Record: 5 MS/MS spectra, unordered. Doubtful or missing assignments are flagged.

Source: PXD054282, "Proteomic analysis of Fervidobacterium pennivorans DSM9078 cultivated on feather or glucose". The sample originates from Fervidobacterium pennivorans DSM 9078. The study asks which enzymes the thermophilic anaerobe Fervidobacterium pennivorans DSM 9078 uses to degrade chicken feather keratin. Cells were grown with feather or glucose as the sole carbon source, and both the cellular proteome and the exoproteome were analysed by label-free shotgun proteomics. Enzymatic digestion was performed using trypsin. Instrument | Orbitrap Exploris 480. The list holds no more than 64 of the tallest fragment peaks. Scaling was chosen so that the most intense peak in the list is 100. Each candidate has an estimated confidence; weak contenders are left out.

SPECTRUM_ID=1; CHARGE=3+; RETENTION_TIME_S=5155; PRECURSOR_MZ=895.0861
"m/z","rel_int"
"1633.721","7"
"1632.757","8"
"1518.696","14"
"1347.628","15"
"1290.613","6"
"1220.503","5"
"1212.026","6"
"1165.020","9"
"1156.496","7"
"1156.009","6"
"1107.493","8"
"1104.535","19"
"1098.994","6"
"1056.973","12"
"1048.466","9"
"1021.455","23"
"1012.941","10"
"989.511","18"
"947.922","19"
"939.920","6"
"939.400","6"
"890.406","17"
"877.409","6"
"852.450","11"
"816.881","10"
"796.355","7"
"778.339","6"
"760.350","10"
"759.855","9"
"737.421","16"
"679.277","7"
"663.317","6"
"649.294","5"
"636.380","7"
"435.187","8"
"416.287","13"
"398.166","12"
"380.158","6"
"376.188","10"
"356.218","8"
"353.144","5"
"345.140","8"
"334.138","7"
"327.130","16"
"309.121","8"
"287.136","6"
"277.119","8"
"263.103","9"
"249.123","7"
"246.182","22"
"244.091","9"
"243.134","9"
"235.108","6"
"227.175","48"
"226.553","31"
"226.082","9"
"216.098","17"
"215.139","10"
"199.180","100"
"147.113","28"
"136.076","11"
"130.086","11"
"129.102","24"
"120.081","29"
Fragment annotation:
mz,ion
120.081,F immonium
129.102,y1-18
130.086,y1-17
136.076,Y immonium
147.113,y1
199.180,a2
215.139,int(LE-28)
216.098,int(NT)
226.082,int(EN-18)
227.175,b2
235.108,int(FD-28)
243.134,int(LE)
244.091,int(EN)
246.182,y2
263.103,int(FD)
287.136,int(NTA)
327.130,int(ENT-18)
334.138,int(AFD)
345.140,int(ENT)
356.218,b3
416.287,y4
435.187,int(TAFD)
636.380,y6
737.421,y7
759.855,y14^2
760.350,y14^2 M+1
816.881,y15^2
852.450,y8
890.406,y16^2
939.400,y17-17^2
947.922,y17^2
989.511,y9
1012.941,y18-17^2
1021.455,y18^2
1048.466,y19-17^2
1056.973,y19^2
1098.994,y20-17^2
1104.535,y10
1107.493,y20^2
1156.009,y21-17^2
1290.613,y11
1347.628,y12
1518.696,y14
1632.757,y15
Candidate: LLENTAFDFNGNGWDHDTGYGLVK, probability 0.99
Modified residues: none | Source protein: Fervidolysin (fls, Q93LQ6) | Location: 437-460

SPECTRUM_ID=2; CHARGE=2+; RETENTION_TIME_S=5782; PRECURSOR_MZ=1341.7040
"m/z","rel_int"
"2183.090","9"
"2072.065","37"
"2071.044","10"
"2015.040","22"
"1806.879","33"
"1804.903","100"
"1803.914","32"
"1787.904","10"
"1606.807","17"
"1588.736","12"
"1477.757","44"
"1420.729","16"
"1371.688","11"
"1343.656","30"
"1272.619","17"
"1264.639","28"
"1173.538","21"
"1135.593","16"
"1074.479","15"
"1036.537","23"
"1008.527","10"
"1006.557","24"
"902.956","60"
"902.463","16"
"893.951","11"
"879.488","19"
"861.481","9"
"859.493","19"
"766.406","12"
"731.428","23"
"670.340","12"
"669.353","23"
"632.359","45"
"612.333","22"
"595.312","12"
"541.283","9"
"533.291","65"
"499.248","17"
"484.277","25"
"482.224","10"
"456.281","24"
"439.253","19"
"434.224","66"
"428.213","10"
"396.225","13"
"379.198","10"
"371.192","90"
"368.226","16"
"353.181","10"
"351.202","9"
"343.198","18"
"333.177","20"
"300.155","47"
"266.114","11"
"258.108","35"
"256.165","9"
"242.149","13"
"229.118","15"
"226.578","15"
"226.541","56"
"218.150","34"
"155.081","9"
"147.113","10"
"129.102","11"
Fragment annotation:
mz,ion
129.102,y1-18
147.113,y1
155.081,int(GP)
218.150,y2
229.118,b2
242.149,int(LQ)
256.165,int(AAL)
258.108,int(DAA)
300.155,b3
333.177,y3
343.198,a4
353.181,b4-18
371.192,b4
396.225,int(LQGP)
434.224,y4
456.281,a5
484.277,b5
533.291,y5
595.312,b6-17
612.333,b6
632.359,y6
669.353,b7
731.428,y7
766.406,b8
859.493,y8
861.481,b9-18
879.488,b9
893.951,y17-17^2
902.463,y17^2
1006.557,y9
1135.593,y10
1264.639,y11
1420.729,y13
1477.757,y14
1803.914,y17
1806.879,b18-17
2071.044,y20
Candidate: LDAALQGPLPTQGGVEEFQVVVTDAK, probability 0.99
Modified residues: none | Source protein: Fervidolysin (fls, Q93LQ6) | Location: 461-486

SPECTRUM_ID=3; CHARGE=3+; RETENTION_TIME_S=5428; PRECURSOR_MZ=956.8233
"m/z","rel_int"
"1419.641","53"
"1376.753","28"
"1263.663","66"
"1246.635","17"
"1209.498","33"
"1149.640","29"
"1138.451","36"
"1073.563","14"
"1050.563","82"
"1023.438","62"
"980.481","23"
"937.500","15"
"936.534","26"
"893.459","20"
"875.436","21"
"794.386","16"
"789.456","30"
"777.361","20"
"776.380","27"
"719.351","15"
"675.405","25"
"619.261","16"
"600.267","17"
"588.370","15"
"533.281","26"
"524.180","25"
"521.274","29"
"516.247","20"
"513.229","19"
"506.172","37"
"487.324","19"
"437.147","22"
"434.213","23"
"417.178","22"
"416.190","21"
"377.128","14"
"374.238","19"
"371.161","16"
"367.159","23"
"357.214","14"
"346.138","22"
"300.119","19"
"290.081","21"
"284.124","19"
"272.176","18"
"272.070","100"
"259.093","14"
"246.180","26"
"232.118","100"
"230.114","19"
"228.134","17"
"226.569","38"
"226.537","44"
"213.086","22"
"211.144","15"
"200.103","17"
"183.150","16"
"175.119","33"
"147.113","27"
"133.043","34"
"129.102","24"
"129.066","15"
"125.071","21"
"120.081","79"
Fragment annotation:
mz,ion
120.081,F immonium
129.102,y1-18
147.113,y1
200.103,b2
246.180,y2
284.124,int(PDA)
300.119,int(SPD)
357.214,y3-17
374.238,y3
416.190,b4-18
417.178,b4-17
487.324,y4
513.229,int(PDATQ)
516.247,b5-17
533.281,b5
588.370,y5
675.405,y6
719.351,b7-18
776.380,b8-18
777.361,b8-17
789.456,y7
794.386,b8
875.436,b9-18
893.459,b9
980.481,b10
1050.563,y9
1149.640,y10
1246.635,y11-17
1263.663,y11
1376.753,y12
Candidate: QASFVGFGVSPDATQLNVNFNSTLQVK, probability 0.99
Modified residues: none | Source protein: Fervidolysin (fls, Q93LQ6) | Location: 563-589

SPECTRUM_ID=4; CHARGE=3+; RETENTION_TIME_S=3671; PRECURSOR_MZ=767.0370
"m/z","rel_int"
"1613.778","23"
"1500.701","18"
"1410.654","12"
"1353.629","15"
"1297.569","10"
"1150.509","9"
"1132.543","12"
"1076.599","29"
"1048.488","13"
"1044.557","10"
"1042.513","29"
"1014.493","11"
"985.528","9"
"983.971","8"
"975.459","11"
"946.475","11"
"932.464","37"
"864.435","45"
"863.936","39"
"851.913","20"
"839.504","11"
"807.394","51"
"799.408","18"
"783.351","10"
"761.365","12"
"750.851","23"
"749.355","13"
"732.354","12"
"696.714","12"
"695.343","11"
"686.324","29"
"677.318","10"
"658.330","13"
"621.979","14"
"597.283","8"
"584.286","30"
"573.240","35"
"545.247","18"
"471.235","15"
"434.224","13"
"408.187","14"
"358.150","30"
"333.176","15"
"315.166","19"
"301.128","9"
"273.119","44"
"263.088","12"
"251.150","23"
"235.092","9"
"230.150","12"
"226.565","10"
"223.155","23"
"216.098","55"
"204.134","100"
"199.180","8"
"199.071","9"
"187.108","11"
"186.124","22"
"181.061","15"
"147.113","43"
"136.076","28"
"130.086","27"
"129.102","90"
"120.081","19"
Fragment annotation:
mz,ion
120.081,F immonium
129.102,y1-18
130.086,y1-17
136.076,Y immonium
147.113,y1
186.124,y2-18
187.108,y2-17
199.071,b2-17
204.134,y2
216.098,b2
223.155,int(HI-28)
251.150,int(HI)
273.119,b3
301.128,int(YH)
315.166,y3-18
333.176,y3
358.150,int(GYH)
434.224,y4
471.235,int(GYHI)
545.247,a5
573.240,b5
584.286,y10^2
597.283,y5
658.330,a6
677.318,y12^2
686.324,b6
695.343,y18^3
750.851,y13^2
761.365,precursor-17^3
783.351,y7
799.408,b7
807.394,y14^2
851.913,b15^2
863.936,y15^2
864.435,y15^2 M+1
932.464,y16^2
946.475,b8
975.459,b17-17^2
983.971,b17^2
1042.513,y18^2
1048.488,b18^2
1132.543,b10
1353.629,y12
1500.701,y13
1613.778,y14
Candidate: SQGYHILFGELRDGEYTEGK, probability 0.99
Modified residues: none | Source protein: Fervidolysin (fls, Q93LQ6) | Location: 42-61

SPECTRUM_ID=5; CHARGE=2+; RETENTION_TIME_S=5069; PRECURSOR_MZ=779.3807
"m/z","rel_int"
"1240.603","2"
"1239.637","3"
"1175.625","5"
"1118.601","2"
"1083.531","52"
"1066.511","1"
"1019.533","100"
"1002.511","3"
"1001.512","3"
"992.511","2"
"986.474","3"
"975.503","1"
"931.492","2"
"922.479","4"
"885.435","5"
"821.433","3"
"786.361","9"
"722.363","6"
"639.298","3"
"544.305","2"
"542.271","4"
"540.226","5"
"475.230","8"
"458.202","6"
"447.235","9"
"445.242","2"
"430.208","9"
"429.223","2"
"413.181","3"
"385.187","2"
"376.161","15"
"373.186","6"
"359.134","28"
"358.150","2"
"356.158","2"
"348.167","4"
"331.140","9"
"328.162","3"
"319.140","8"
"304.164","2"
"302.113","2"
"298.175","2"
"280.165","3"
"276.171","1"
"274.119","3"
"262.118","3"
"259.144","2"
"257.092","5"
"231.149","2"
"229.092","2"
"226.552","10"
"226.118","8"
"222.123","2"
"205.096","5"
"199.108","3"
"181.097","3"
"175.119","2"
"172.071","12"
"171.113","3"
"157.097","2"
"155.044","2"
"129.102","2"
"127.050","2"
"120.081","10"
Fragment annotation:
mz,ion
120.081,F immonium
129.102,int(GV-28)
155.044,b2-17
157.097,int(GV)
171.113,int(PT-28)
172.071,b2
175.119,y1
181.097,int(PT-18)
199.108,int(PT)
205.096,int(FG)
262.118,int(NF)
280.165,int(VPT-18)
298.175,int(VPT)
302.113,b3-17
304.164,int(FGV)
319.140,b3
348.167,a4
358.150,b4-18
359.134,b4-17
376.161,b4
445.242,int(PTVF)
447.235,a5
458.202,b5-17
475.230,b5
540.226,y4
542.271,y9^2
639.298,y5
722.363,y6-64
786.361,y6
821.433,y7-64
885.435,y7
922.479,y8-64
986.474,y8
1001.512,b10-17
1002.511,b10-17 M+1
1019.533,y9-64
1066.511,y9-17
1083.531,y9
1118.601,y10-64
1175.625,y11-64
Candidate: GNFGVPTVFVSM[+15.9949]MR, probability 0.50 / GNFGVPTVFVSMM[+15.9949]R, probability 0.50
Source protein: Fervidolysin (fls, Q93LQ6) | Location: 487-500